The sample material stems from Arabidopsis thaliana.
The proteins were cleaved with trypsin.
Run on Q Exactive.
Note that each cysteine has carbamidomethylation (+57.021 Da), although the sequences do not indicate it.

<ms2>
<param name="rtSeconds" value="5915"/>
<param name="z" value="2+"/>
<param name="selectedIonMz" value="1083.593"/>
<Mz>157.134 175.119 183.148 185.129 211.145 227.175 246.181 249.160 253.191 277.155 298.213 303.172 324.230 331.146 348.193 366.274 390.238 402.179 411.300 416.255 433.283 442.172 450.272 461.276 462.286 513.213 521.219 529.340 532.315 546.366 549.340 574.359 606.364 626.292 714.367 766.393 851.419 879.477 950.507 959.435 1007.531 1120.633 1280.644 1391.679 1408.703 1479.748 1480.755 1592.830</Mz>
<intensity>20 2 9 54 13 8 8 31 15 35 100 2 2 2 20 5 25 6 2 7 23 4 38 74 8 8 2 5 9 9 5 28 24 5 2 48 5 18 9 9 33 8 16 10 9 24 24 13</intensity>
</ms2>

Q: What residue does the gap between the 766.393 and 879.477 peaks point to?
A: Observed difference: 113.084. Matching residue: leucine or isoleucine (L/I). Residue mass: 113.084.

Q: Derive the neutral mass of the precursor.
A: 2165.171 Da = 2 × (m/z − 1.00728).

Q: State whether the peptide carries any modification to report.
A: No, there is none to report.

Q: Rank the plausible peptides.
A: ALLYIIAQCLGAICGVGFVK
How sure: secure, 99%

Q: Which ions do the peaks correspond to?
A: 157.134 [a2], 185.129 [b2], 227.175 [internal-LL], 246.181 [y2], 249.160 [internal-LY-CO], 277.155 [internal-LY], 298.213 [b3], 331.146 [internal-CLG], 390.238 [internal-LLY], 402.179 [internal-QCL], 433.283 [a4], 450.272 [y4], 461.276 [b4], 532.315 [y5-NH3], 546.366 [a5], 549.340 [y5], 574.359 [b5], 606.364 [y6], 766.393 [y7], 879.477 [y8], 950.507 [y9], 1007.531 [y10], 1280.644 [y12], 1391.679 [y13-NH3], 1408.703 [y13], 1479.748 [y14], 1480.755 [y14 13C], 1592.830 [y15]

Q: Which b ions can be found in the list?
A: b2, b3, b4 and b5.

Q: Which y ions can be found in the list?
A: y2, y4, y5, y6, y7, y8, y9, y10, y12, y13, y14 and y15.

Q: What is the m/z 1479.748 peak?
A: The peak at m/z 1479.748 is assigned to y14, which represents the last 14 residues (AQCLGAICGVGFVK), charge 1+.